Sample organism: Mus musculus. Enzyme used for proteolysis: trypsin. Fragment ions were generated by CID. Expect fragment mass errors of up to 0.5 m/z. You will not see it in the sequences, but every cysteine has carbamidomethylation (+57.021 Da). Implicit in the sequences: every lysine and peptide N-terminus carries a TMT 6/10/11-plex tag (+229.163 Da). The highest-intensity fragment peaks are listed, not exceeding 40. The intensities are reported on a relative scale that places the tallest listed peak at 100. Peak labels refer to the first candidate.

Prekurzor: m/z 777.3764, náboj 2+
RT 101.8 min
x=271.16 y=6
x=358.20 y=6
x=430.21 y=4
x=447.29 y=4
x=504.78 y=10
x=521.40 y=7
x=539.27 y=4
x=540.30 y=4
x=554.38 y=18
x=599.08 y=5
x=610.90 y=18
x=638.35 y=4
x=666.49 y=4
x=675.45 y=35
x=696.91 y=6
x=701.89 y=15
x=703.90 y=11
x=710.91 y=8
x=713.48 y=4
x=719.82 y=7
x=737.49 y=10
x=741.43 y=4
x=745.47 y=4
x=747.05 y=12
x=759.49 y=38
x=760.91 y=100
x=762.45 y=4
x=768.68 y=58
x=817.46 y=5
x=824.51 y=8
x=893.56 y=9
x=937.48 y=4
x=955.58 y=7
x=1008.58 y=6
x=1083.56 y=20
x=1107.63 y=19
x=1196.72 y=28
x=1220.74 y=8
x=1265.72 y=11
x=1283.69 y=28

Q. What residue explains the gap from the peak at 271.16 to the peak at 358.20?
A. A difference of 87.04 is observed; it matches serine (S), residue mass 87.03.

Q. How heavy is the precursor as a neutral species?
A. Computed: 1552.738 Da. Method: (m/z − 1.00728) × 2.

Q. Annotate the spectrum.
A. 271.16 y2+ +HD, 358.20 y3+ +S, 817.46 y7+, 638.35 b4+, 737.49 b5+ +V, 824.51 b6+ +S, 955.58 b7+ +M, 1083.56 b8+ +Q, 1196.72 b9+ +L, 1283.69 b10+ +S, 710.91 b11++ +H, 713.48 y6-NH3+, 447.29 b2-NH3+, 937.48 b7-H2O+, 1265.72 b10-H2O+, 701.89 b11-H2O++, 768.68 parent-H2O++

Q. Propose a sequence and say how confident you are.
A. SFSSVSMQLSHD
Confidence in the match: 99%

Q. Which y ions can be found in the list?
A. y2, y3 and y7.

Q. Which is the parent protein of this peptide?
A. Caveolin-2 (Cav2, Q9WVC3), residues 151 to 162.

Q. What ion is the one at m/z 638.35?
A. What appears at m/z 638.35 is b4+, namely the first 4 residues (SFSS), charge 1+.